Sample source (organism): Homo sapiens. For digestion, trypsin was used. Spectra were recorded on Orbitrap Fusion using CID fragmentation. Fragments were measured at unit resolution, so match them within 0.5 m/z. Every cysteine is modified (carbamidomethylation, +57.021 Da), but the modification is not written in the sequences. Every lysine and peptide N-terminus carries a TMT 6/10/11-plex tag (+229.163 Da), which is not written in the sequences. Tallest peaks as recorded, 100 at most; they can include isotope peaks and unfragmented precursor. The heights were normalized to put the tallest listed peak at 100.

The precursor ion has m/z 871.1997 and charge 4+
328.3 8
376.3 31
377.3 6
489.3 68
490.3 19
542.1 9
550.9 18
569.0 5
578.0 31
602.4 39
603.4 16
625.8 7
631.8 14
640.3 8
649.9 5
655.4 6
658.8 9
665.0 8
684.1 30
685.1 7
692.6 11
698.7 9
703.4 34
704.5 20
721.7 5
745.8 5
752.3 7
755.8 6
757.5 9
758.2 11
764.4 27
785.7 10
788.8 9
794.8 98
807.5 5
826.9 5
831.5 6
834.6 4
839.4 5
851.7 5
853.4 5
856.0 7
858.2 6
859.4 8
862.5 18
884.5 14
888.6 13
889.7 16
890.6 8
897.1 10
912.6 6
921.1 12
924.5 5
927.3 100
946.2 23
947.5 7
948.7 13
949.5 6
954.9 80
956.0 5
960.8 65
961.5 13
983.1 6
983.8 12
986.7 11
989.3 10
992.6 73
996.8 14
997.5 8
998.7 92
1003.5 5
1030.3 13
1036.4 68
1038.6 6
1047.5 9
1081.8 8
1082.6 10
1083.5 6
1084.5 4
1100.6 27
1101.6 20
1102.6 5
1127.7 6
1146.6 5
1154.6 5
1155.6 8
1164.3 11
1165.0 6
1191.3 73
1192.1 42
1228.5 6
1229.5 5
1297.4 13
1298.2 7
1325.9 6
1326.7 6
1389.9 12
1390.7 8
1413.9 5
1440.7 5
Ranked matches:
- RPGDVWTLPDQ(deam)CHTVTCQPDGQTLLK	75%
- RPGDVWTLPDQCHTVTCQPDGQTLLK isolated at M+1	5%
- anything else	20%
Peak identities for the leading candidate:
328.3	b4++
376.3	y1
377.3	y1 M+1
489.3	y2
490.3	y2 M+1
550.9	y8++
578.0	b8++
602.4	y3
603.4	y3 M+1
655.4	b4
665.0	b15+++
684.1	b10++
698.7	b16+++
703.4	y4
704.5	y4 M+1
794.8	b18+++ or y12++
831.5	y5
884.5	b21+++
888.6	y6
897.1	b13++
927.3	b22+++
960.8	b23+++
998.7	b24+++
1003.5	y7
1036.4	b25+++
1047.5	b16++
1082.6	y8-H2O
1083.5	y8-H2O M+1
1100.6	y8
1101.6	y8 M+1
1127.7	b17++
1154.6	b8
1155.6	y18-H2O++
1191.3	b18++
1440.7	b23++